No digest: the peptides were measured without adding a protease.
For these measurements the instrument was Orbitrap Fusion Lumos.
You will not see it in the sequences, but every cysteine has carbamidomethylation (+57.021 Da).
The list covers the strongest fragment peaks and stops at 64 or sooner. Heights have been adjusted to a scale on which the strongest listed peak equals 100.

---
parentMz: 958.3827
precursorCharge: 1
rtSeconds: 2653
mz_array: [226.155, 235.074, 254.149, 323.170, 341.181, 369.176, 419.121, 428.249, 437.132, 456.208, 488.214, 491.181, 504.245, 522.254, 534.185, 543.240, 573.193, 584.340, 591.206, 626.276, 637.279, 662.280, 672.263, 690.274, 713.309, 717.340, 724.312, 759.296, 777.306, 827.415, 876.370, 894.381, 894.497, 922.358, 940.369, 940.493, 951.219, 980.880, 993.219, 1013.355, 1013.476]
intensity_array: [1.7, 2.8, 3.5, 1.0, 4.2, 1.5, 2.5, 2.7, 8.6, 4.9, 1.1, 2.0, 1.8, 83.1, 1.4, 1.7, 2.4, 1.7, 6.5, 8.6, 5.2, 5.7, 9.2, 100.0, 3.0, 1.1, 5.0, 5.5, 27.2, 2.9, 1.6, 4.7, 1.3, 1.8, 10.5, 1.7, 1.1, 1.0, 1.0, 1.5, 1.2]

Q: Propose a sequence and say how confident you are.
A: SM[+15.9949]SDPGVSY 99%

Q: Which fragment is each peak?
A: {"y5": 522.254, "y6 +D": 637.279, "y7 +S": 724.312, "b2 +SM[+15.9949]": 235.074, "b4 +SD": 437.132, "b5 +P": 534.185, "b6 +G": 591.206, "b7 +V": 690.274, "b8 +S": 777.306, "y5-H2O": 504.245, "b4-H2O": 419.121, "b6-H2O": 573.193, "b7-CH4SO": 626.276, "b7-H2O": 672.263, "b8-CH4SO": 713.309, "b8-H2O": 759.296, "a7": 662.280, "precursor-CH4SO": 894.381, "precursor-H2O": 940.369, "PGV internal": 254.149, "PGVS internal": 341.181, "DPGV internal": 369.176}

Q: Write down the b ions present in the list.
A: b2, b4, b5, b6, b7 and b8.

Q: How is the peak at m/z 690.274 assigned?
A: The peak at m/z 690.274 is b7: the first 7 residues (SMSDPGV), charge 1+.

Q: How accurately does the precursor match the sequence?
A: Using the theoretical m/z of 958.3822, one obtains an error of +0.5 ppm.

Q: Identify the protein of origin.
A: Pyruvate dehydrogenase E1 component subunit alpha, somatic form, mitochondrial (PDHA1, P08559, Homo sapiens), residues 293 to 301; the same sequence is also encoded elsewhere (other genes: 1).